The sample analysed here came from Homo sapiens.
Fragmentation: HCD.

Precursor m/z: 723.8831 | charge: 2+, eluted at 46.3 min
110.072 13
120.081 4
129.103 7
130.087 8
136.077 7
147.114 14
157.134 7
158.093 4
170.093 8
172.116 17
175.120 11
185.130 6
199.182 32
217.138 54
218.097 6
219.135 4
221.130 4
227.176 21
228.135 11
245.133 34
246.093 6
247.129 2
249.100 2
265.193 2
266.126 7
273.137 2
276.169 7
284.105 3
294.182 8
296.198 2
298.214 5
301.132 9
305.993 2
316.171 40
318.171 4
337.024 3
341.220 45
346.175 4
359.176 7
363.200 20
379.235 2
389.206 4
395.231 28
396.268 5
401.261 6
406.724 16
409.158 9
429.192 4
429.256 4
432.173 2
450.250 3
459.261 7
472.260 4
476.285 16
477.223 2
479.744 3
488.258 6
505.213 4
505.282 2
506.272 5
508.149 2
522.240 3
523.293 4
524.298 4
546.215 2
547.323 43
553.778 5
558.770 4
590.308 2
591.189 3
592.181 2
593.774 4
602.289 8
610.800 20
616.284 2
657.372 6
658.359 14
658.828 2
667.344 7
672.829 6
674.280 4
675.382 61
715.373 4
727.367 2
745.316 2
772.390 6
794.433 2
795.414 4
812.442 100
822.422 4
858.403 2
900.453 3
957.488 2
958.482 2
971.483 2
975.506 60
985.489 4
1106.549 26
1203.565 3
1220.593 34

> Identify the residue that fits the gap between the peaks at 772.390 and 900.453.
The step is 128.063; glutamine (Q) has residue mass 128.059 and matches it.

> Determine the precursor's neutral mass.
A neutral mass of 1445.752 Da follows from (m/z − 1.00728) × 2.

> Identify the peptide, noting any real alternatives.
{"LLNMYHQALSTR": "99%"}

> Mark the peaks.
812.442	y7
675.382	y6
975.506	y8
341.220	b3
547.323	y5
1220.593	y10
199.182	a2
1106.549	y9
227.176	b2
363.200	y3
610.800	y10^2
406.724	y7^2
476.285	y4
658.359	y6-17
110.072	imm. H
175.120	y1
228.135	internal LN
301.132	internal YH
409.158	internal NMY
602.289	y10-17^2
459.261	y4-17
276.169	y2
359.176	internal LNM
667.344	y11^2
136.077	imm. Y
157.134	internal AL-28
266.126	internal HQ
185.130	internal AL
246.093	internal NM
657.372	y6-18
218.097	internal NM-28
772.390	b6
488.258	y8^2
553.778	y9^2
715.373	p-17^2
472.260	b4
346.175	y3-17
158.093	y1-17
429.192	internal YHQ
795.414	y7-17
479.744	y8-17^2
450.250	internal HQAL
522.240	internal LNMY
1203.565	y10-17
900.453	b7
546.215	internal NMYH
794.433	y7-18
273.137	internal YH-28
658.828	y11-17^2
958.482	y8-17
971.483	b8
957.488	y8-18
432.173	internal MYH

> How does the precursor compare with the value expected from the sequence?
A theoretical m/z of 723.8797 puts the error at +4.6 ppm.

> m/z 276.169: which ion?
The ion at m/z 276.169 is y2, corresponding to the last 2 residues (TR), charge 1+.